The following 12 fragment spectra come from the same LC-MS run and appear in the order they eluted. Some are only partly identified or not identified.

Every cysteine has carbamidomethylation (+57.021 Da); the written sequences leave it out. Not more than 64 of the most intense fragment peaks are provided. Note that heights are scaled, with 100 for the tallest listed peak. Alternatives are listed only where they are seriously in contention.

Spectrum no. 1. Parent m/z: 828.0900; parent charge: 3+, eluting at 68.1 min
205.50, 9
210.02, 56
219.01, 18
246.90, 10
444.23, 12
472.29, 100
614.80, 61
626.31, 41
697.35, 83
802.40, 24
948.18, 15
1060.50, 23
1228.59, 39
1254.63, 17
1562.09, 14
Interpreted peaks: 472.29 is y(4), 802.40 is y(8), 1060.50 is y(11), 1228.59 is y(13), 614.80 is y(13)++, 444.23 is b(4), 626.31 is PKEEAA internal
Best candidate: LMAQIPKEEAAAPAGSNGSADPTVR isolated at M+1 [0.55]

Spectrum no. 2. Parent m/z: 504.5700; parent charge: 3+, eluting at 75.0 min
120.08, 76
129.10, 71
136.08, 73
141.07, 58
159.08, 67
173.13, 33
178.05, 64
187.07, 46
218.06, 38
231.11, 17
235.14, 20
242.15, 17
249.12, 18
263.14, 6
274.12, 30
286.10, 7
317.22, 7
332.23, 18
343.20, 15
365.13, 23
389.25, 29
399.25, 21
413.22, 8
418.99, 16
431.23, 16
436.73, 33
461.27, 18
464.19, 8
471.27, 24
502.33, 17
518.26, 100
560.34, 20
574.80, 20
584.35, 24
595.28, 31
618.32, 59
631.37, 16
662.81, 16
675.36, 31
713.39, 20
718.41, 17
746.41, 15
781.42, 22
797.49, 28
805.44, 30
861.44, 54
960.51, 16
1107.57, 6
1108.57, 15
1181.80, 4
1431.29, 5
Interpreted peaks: 332.23 is y(3), 461.27 is y(4), 560.34 is y(5), 675.36 is y(6), 861.44 is y(7), 431.23 is y(7)++, 960.51 is y(8), 1107.57 is y(9), 662.81 is y(11)++, 187.07 is b(2), 129.10 is y(1)-H2O, 159.08 is a(2), 365.13 is GCF internal, 464.19 is GCFV internal, 120.08 is F immonium, 1108.57 is y(9) iso1
Best candidate: GEGCFVWDVEGKK isolated at M+1 [0.99]
Elemental formula: C67H99N17O21S
Backbone bonds with an ion: 8 of 12
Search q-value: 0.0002
Taxon: Caenorhabditis elegans

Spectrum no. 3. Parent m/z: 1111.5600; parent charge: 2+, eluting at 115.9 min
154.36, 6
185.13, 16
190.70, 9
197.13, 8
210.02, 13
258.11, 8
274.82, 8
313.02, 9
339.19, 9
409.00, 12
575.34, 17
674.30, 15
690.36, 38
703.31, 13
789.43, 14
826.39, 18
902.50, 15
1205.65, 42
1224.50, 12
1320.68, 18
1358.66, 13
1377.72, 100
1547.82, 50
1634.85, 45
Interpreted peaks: 575.34 is y(5), 690.36 is y(6), 789.43 is y(7), 902.50 is y(8), 1205.65 is y(11), 1320.68 is y(12), 1377.72 is y(13), 1547.82 is y(15), 1634.85 is y(16), 185.13 is b(2), 674.30 is b(7), 826.39 is b(9)-H2O, 258.11 is AEG internal
Best candidate: IAEGSESGIGDTTTLVDESVIK isolated at M+1 [0.90]
Elemental formula: C93H157N23O39
Backbone bonds with an ion: 10 of 21
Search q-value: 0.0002
Taxon: Caenorhabditis elegans

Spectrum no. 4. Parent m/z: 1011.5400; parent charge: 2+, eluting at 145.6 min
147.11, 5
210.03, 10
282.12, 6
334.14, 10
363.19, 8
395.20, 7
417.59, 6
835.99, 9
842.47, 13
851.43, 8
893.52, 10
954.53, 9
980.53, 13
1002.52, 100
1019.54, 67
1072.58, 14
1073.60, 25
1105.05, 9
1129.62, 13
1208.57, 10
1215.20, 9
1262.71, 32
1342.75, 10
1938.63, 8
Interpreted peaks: 147.11 is y(1), 363.19 is y(3), 1019.54 is y(9), 1002.52 is b(8)
Best candidate: DLDREFLLPPTTFISEK isolated at M+1 [0.60]

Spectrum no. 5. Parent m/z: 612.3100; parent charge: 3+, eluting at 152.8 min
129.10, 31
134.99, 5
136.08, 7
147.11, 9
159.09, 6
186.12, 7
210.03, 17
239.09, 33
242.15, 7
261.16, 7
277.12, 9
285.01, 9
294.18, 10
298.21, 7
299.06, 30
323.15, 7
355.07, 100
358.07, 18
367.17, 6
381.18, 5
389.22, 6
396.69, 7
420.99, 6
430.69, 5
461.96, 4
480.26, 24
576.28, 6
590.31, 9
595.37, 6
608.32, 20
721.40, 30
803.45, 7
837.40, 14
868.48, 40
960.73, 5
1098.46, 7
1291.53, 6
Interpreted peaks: 147.11 is y(1), 294.18 is y(2), 480.26 is y(3), 608.32 is y(4), 721.40 is y(5), 868.48 is y(6), 186.12 is b(2), 576.28 is b(5), 837.40 is b(7), 129.10 is y(1)-H2O, 590.31 is y(4)-H2O, 389.22 is FLQ internal, 159.09 is W immonium
Best candidate: GKFQDNFEFLQWFK isolated at M+1 [0.98]
Elemental formula: C90H120N20O22
Backbone bonds with an ion: 9 of 13
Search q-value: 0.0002
Taxon: Caenorhabditis elegans

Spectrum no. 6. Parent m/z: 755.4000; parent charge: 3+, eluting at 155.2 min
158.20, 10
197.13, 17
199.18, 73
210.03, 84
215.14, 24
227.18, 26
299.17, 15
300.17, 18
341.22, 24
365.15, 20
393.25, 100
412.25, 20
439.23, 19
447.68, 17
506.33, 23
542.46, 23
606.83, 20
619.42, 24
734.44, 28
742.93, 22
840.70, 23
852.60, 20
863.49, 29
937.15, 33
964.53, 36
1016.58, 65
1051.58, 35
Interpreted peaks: 393.25 is y(3), 197.13 is y(3)++, 506.33 is y(4), 619.42 is y(5), 734.44 is y(6), 863.49 is y(7), 964.53 is y(8), 1051.58 is y(9), 227.18 is b(2), 341.22 is b(3), 412.25 is b(4), 199.18 is a(2)
Best candidate: LINAATVDLDDASTEDLIFVK isolated at M+1 [0.99]
Elemental formula: C100H163N23O36
Backbone bonds with an ion: 10 of 20
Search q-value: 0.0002
Taxon: Caenorhabditis elegans

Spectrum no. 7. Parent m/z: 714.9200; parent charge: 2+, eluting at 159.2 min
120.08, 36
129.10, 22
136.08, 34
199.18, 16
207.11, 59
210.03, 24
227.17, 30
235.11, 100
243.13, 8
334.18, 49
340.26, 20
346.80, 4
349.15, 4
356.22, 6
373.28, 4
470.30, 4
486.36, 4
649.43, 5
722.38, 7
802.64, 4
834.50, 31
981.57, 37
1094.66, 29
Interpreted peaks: 373.28 is y(3), 486.36 is y(4), 649.43 is y(5), 834.50 is y(7), 981.57 is y(8), 1094.66 is y(9), 235.11 is b(2), 334.18 is b(3), 129.10 is y(1)-H2O, 207.11 is a(2), 199.18 is LL-CO internal, 227.17 is LL internal, 340.26 is LLL internal, 349.15 is GQY internal, 120.08 is F immonium, 136.08 is Y immonium
Best candidate: AYVLFGQYLLLK isolated at M+1 [0.99]
Elemental formula: C72H110N14O16
Backbone bonds with an ion: 7 of 11
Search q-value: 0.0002
Taxon: Caenorhabditis elegans

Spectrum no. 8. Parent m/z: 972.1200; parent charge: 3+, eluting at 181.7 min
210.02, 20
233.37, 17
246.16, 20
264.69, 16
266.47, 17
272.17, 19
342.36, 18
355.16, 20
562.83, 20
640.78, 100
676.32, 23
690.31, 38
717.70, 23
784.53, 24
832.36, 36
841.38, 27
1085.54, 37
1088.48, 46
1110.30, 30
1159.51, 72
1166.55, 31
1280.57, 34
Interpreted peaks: 1088.48 is y(8), 1159.51 is y(9), 1280.57 is b(11), 640.78 is b(11)++, 690.31 is b(12)++
Best candidate: ALHCPTDQLEDVYVLAEQFCTEFK isolated at M+1 [0.60]

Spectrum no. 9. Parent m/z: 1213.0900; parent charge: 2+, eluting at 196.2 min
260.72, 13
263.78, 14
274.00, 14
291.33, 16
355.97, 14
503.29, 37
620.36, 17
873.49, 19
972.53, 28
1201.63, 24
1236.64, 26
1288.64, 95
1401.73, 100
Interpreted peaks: 503.29 is y(4), 873.49 is y(7), 972.53 is y(8), 1201.63 is y(10), 1288.64 is y(11), 1401.73 is y(12)
Best candidate: LAEMSMFN[Deamidated]VLSNDVEQISQLR [0.45]; else LAEMSMFNVLSNDVEQISQLR isolated at M+1 [0.45]
A deamidated peptide is hard to tell from a heavier isotope of the unmodified one.
Taxon: Caenorhabditis elegans

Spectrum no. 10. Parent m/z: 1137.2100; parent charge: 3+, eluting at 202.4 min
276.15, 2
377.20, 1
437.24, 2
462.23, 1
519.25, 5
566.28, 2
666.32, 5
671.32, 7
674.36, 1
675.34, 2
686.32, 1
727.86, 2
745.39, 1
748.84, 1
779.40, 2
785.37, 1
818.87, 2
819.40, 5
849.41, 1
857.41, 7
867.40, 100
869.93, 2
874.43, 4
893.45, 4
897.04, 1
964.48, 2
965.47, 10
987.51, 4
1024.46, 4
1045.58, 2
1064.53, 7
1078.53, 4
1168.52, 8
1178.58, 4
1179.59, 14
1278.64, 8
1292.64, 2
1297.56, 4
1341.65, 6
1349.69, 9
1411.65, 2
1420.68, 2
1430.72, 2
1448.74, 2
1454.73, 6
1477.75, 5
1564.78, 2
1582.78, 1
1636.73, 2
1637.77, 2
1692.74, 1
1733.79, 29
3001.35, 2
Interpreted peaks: 276.15 is y(2), 462.23 is y(3), 519.25 is y(4), 666.32 is y(5), 779.40 is y(6), 893.45 is y(7), 964.48 is y(8), 1078.53 is y(9), 1179.59 is y(10), 1278.64 is y(11), 1349.69 is y(12), 675.34 is y(12)++, 1477.75 is y(14), 1564.78 is y(15), 965.47 is b(8), 1064.53 is b(9), 1178.58 is b(10), 1341.65 is b(11), 671.32 is b(11)++, 1454.73 is b(12), 727.86 is b(12)++, 1582.78 is b(13), 857.41 is b(14)++
Best candidate: HLDQEQTIVNYIQMMSGAAVTNANLFGWEK isolated at M+1 [0.99]
Elemental formula: C150H230N40O47S2
Backbone bonds with an ion: 20 of 29
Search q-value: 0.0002
Taxon: Caenorhabditis elegans

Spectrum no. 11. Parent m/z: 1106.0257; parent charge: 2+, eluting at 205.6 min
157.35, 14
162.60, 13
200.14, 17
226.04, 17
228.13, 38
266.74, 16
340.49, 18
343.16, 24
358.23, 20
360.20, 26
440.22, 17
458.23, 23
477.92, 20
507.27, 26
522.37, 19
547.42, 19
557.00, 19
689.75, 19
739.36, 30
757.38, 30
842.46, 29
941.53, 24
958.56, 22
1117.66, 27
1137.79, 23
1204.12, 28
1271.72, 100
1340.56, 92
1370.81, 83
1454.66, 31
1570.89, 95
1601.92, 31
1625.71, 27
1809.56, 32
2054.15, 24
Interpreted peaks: 360.20 is y(3), 507.27 is y(4), 228.13 is b(2), 343.16 is b(3), 757.38 is b(7), 739.36 is b(7)-H2O, 200.14 is a(2)
Best candidate: NLDLETAICCWDVLFGQR isolated at M+1 [0.85]
Elemental formula: C96H148N26O30S2
Backbone bonds with an ion: 5 of 17
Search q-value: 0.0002
Taxon: Caenorhabditis elegans

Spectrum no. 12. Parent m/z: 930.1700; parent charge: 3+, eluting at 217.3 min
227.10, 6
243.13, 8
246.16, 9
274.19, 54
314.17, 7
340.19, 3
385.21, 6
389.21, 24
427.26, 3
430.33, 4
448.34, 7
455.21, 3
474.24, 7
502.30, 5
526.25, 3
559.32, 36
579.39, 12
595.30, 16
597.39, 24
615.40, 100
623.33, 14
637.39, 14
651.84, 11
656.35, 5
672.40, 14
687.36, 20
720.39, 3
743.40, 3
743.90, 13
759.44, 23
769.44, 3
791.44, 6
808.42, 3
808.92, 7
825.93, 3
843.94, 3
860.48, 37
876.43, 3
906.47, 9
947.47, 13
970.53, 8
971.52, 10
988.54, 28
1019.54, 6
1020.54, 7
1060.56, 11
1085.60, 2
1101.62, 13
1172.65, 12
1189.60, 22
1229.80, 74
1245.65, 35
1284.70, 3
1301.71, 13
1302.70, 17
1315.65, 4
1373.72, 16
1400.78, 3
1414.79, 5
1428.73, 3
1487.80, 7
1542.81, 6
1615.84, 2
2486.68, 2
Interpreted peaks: 274.19 is y(2), 389.21 is y(3), 502.30 is y(4), 672.40 is y(6), 759.44 is y(7), 860.48 is y(8), 988.54 is y(9), 1101.62 is y(10), 1172.65 is y(11), 1301.71 is y(12), 1414.79 is y(13), 559.32 is b(5), 876.43 is b(8), 947.47 is b(9), 474.24 is b(9)++, 1060.56 is b(10), 1189.60 is b(11), 595.30 is b(11)++, 1302.70 is b(12), 651.84 is b(12)++, 1373.72 is b(13), 687.36 is b(13)++, 743.90 is b(14)++, 1615.84 is b(15), 808.42 is b(15)++, 843.94 is b(16)++, 970.53 is y(9)-H2O, 971.52 is y(9)-NH3, 1284.70 is y(12)-NH3, 791.44 is y(15)-NH3++, 243.13 is EL internal, 314.17 is EAI internal, 385.21 is AIEA internal, 427.26 is AIEL internal, 808.92 is b(15)++ iso1
Best candidate: KSELTSTEAIELAIEALQTSLGIDVR isolated at M+1 [0.99]
Elemental formula: C120H207N31O44
Backbone bonds with an ion: 17 of 25
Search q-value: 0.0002
Taxon: Caenorhabditis elegans

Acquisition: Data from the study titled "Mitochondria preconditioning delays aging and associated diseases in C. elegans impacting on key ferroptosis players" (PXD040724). The sample analysed here came from Caenorhabditis elegans. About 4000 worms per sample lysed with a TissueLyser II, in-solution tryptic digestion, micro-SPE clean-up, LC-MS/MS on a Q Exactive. Experimental condition: material: whole worms; extract: tryptic digest of worm lysate. Digested with trypsin. Spectrometer: Q Exactive.